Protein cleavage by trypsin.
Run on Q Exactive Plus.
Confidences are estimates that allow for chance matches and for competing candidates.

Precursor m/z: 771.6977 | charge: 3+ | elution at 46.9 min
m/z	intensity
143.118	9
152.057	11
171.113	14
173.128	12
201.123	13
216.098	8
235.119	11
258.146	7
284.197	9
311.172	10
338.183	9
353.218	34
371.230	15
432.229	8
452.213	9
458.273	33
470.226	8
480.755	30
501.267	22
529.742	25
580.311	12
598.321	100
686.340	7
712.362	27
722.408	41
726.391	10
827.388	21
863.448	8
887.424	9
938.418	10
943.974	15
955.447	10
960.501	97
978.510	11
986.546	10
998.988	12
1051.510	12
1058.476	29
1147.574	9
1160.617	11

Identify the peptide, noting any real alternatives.
LSQLEEHLS(ph)QLQDNPPQEK (high)

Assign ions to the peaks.
ion	m/z
y5	598.32
y6	712.36
y4	501.27
y7	827.39
y16-H3PO4++	943.97
b2	201.12
y5-H2O	580.31
a2	173.13
y9-NH3	1051.51
y8-NH3	938.42
y8	955.45
b3-H2O	311.17
b10-H3PO4	1147.57
internal PPQE	452.21
y15-H3PO4++	887.42
y2-H2O	258.15